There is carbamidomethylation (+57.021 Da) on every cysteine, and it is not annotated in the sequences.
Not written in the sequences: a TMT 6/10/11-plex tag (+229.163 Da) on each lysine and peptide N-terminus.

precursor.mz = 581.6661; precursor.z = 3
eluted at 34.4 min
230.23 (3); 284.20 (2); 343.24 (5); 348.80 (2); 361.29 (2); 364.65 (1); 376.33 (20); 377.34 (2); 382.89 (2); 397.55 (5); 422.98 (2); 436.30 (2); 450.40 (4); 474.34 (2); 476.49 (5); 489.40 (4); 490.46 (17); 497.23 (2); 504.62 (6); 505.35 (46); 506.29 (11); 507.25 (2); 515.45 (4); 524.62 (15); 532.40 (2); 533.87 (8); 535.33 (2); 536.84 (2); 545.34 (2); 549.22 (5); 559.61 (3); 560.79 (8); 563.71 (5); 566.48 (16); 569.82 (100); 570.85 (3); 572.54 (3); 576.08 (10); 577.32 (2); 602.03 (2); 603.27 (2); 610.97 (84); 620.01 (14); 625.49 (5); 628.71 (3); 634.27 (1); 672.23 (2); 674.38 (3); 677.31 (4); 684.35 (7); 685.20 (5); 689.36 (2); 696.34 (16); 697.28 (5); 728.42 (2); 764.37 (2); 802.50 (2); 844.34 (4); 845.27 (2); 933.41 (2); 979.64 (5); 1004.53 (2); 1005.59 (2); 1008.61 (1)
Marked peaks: y1 at 376.33; y2 at 505.35; y4 at 677.31; y5 at 764.37; y7++ at 524.62; b3 at 497.23; b4 at 625.49; b5 at 696.34; b7 at 979.64; b7++ at 490.46; b8++ at 533.87; b10++ at 620.01; b11++ at 684.35; b10-H2O++ at 610.97; y1 M+1 at 377.34; y2 M+1 at 506.29; b5 M+1 at 697.28
First choice: PAVQAPWSTAEK
P(correct): 99%
Modified residues: only the fixed ones
Formula: C74[13C]8H129N17[15N]2O22
Calculated mass: 1741.9769 Da
Mass error: -0.2 ppm
Backbone bonds with an ion: 7 of 11
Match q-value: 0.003
Source protein: Intersectin-1 (ITSN1, Q15811)
Position in protein: 718-729
Organism: Homo sapiens
Neutral mass: 1741.976 Da

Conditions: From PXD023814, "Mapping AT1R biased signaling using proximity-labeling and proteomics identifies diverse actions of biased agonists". The biological material was derived from Homo sapiens. Recorded for this sample: material: cells (streptavidin-enriched proximity-labeled proteins); genotype: doxycycline-inducible AT1R-APEX overexpression; extract: biotin-streptavidin enrichment; method: TMT multiplexed labeling, Orbitrap. The peptides come from proteins digested with trypsin. Fragmentation technique: CID. Expect fragment mass errors of up to 0.5 m/z.